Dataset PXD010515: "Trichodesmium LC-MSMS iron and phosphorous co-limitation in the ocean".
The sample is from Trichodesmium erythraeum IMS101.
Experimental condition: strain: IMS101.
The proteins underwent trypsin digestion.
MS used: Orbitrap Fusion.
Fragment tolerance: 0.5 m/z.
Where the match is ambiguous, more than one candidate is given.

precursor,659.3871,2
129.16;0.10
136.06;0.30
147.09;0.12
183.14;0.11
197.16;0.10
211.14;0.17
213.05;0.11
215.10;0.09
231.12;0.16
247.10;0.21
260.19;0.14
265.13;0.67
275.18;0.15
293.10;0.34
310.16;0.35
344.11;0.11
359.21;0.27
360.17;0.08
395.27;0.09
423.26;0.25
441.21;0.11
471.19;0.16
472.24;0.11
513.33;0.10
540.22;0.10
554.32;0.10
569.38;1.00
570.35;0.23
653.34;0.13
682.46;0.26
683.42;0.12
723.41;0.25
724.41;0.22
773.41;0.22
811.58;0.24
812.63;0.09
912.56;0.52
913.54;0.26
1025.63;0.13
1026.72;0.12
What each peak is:
129.16: y1-H2O+
136.06: immonium Y
147.09: y1+
260.19: y2+
265.13: a2+
275.18: b2-H2O+
293.10: b2+
359.21: y3+
360.17: y3+ iso1
513.33: y9++
569.38: y5+
570.35: y5+ iso1
682.46: y6+
683.42: y6+ iso1
811.58: y7+
812.63: y7+ iso1
912.56: y8+
913.54: y8+ iso1
1025.63: y9+
Candidate: EYITEIPIVIK (confidence 0.99)
Precursor mass error: +0.4 ppm
Bonds covered: 8 of 10
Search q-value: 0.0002
Source protein: Phosphoribosylamine--glycine ligase (purD, Q115R3)
Protein positions: 133-143
Taxon: Trichodesmium erythraeum
Neutral mass: 1316.760 Da
Order taken from the database: E1-Y2, P7-I8